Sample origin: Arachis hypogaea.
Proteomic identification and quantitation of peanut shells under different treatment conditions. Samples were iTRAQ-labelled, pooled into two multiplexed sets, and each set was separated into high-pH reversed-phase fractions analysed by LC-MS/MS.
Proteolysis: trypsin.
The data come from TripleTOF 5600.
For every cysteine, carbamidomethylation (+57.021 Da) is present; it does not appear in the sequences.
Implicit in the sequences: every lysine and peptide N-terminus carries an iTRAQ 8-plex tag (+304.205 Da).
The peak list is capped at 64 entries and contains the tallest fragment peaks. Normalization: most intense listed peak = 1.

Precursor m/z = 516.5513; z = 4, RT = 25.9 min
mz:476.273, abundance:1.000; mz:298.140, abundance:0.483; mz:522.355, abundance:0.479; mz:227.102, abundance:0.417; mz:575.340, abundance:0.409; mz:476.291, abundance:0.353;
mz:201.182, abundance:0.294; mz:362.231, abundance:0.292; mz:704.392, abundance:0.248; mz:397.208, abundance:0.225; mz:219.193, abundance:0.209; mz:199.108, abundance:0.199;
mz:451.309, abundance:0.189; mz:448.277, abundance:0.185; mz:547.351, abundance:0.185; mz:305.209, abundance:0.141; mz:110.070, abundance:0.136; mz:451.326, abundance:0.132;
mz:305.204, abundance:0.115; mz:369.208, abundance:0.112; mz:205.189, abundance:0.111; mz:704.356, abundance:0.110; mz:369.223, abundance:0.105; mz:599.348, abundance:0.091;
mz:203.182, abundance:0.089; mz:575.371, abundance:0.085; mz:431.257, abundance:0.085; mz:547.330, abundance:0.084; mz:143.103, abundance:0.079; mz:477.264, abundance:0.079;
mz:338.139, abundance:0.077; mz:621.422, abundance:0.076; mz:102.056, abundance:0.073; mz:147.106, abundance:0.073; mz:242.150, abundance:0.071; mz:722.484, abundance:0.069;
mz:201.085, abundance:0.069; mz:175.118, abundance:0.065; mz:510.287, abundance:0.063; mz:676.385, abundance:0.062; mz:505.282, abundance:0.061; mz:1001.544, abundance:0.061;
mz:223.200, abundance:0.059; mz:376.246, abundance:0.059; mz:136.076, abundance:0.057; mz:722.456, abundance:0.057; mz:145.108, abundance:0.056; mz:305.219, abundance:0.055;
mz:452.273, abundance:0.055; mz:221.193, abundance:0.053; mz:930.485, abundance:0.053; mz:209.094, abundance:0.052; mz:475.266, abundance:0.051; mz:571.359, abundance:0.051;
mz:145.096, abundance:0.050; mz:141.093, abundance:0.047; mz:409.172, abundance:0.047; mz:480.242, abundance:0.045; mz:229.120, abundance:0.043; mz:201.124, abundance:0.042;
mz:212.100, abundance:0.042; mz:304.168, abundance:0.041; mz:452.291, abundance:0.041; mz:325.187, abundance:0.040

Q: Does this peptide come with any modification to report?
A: No modification to report.

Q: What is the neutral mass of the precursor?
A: 2062.176 Da, from (m/z − 1.00728) × 4.

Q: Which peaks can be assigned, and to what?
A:
| m/z | ion |
|---|---|
| 451.326 | y1 +K |
| 522.355 | y2 +A |
| 621.422 | y3 +V |
| 722.484 | y4 +T |
| 362.231 | b1 +G |
| 476.273 | b2 +N |
| 575.340 | b3 +V |
| 704.392 | b4 +E |
| 930.485 | b6 +PE |
| 448.277 | a2 |
| 547.351 | a3 |
| 298.140 | internal PEA |
| 397.208 | internal PEAV |
| 102.056 | Imm-E |

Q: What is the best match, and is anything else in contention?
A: GNVEPEAVLQTVAK [very high]

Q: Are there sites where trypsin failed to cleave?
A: Missed sites: 0.